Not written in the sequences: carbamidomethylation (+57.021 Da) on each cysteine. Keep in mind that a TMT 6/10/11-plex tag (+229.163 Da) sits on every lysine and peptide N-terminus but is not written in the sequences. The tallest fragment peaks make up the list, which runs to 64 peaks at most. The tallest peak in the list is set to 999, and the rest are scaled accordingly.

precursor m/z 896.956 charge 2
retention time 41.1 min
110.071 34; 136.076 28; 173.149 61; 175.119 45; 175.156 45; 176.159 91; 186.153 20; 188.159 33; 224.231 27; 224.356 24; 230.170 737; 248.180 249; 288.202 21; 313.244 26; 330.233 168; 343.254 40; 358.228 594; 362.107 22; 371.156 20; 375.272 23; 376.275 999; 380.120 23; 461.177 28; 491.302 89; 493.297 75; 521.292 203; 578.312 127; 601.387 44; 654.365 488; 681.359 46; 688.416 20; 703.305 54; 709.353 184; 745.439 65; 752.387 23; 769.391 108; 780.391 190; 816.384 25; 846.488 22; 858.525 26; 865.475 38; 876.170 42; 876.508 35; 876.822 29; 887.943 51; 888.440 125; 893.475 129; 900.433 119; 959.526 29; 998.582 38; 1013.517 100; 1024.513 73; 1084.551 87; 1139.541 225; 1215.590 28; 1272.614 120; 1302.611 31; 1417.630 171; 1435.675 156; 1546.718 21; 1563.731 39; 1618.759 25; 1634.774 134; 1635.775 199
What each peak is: imm Y = 136.076, cleaved tag = 230.170, a(1) = 330.233, b(1) = 358.228, y(1) = 376.275, y(2) = 491.302, a(2) = 493.297, b(2) = 521.292, b(3) = 578.312, y(3) = 654.365, a(4) = 681.359, b(4) = 709.353, y(4) = 769.391, b(5) = 780.391, a(6) = 865.475, p-H2O 2+ = 887.943, p-NH3 2+ = 888.440, b(6) = 893.475, y(5) = 900.433, y(6) = 1013.517, b(7) = 1024.513, y(7) = 1084.551, b(8) = 1139.541, y(8) = 1215.590, y(9) = 1272.614, b(9) = 1302.611, b(10) = 1417.630, y(10) = 1435.675
First choice: QYGMALMDYDK (0.99)
PTMs: only the fixed ones
Intensity explained: 76%
Cleavages seen: 10 of 10
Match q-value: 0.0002
Protein: Tetratricopeptide repeat protein (DQK91_09365, A0A6P1ZHP8)
Residues: 252-262
Observed mass: 1791.897 Da
Order not fixed by the main ion series: none

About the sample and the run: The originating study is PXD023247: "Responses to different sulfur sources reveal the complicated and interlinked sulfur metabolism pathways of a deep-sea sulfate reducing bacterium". Sample source (organism): Oceanidesulfovibrio marinus. The sample: run type: fraction series; strain: CS1; material: cells. Cleaved with trypsin. Mass spectrometer: Q Exactive Plus. Fragmentation method: HCD.